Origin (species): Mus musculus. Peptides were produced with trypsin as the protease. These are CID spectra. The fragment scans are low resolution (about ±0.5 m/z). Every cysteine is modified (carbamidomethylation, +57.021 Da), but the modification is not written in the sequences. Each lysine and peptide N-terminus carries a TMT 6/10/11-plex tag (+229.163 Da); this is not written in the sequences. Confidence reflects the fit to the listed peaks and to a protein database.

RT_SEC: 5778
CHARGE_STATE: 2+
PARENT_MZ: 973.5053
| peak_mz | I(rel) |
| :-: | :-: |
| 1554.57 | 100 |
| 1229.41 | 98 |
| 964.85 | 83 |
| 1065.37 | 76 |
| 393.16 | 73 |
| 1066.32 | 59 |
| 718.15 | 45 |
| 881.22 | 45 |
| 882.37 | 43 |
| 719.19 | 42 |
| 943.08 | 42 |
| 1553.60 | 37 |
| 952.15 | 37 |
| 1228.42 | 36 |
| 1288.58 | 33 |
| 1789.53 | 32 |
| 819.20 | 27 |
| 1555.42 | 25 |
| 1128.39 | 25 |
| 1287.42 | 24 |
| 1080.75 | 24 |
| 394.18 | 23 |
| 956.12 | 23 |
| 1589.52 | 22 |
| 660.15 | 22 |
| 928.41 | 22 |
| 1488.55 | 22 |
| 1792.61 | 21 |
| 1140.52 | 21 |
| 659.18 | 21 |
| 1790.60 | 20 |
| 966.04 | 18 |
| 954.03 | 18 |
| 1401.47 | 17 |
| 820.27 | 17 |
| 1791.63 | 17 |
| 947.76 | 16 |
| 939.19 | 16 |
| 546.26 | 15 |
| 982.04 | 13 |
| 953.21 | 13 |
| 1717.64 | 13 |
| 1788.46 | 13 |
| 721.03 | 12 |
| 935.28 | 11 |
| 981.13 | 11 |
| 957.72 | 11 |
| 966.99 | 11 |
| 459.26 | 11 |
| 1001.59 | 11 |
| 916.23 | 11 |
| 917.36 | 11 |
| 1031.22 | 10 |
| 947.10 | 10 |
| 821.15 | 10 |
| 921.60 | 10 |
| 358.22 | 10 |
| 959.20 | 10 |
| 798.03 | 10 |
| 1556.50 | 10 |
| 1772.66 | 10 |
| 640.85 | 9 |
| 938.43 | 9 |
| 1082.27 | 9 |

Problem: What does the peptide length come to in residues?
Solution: 15 amino acid residues.

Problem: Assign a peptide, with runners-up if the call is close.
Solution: GATSLCFVYPLDFAR
Reliability: 99%

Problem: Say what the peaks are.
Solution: 393.16: y3, 394.18: y3 isotope, 546.26: b4, 659.18: b5, 718.15: y6, 819.20: b6, 820.27: b6 isotope, 881.22: y7, 1065.37: b8, 1066.32: b8 isotope, 1228.42: b9, 1287.42: y10, 1553.60: b12